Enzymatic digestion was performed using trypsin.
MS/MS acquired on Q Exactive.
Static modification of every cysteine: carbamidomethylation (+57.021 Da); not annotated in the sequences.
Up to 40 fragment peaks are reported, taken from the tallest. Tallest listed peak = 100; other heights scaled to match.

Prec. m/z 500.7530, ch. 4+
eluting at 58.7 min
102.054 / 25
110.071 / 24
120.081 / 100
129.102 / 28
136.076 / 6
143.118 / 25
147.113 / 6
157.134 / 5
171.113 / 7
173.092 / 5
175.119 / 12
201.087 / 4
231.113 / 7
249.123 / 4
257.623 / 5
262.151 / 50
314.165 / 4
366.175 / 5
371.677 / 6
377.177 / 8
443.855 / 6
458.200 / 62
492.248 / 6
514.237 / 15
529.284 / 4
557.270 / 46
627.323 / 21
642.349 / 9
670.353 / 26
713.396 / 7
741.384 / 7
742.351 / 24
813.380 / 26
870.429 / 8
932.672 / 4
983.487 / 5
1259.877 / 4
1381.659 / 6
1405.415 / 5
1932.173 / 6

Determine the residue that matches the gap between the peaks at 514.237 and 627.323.
Difference 113.086, in line with leucine or isoleucine (L/I) (residue mass 113.084).

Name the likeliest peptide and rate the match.
ERGDVLAEFGLADLHDSR, 99%

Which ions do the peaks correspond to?
175.119: y(1)
262.151: y(2)
377.177: y(3)
514.237: y(4)
257.623: y(4)^2+
627.323: y(5)
314.165: y(5)^2+
742.351: y(6)
371.677: y(6)^2+
813.380: y(7)
983.487: y(9)
492.248: y(9)^2+
458.200: b(4)
557.270: b(5)
670.353: b(6)
741.384: b(7)
870.429: b(8)
102.054: a(1)
713.396: a(7)
143.118: internal GL-CO
171.113: internal GL
173.092: internal AE-CO
201.087: internal AE
366.175: internal DLH
110.071: Imm-H
120.081: Imm-F

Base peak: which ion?
The ion at m/z 120.081 is Imm-F, corresponding to the immonium ion of phenylalanine.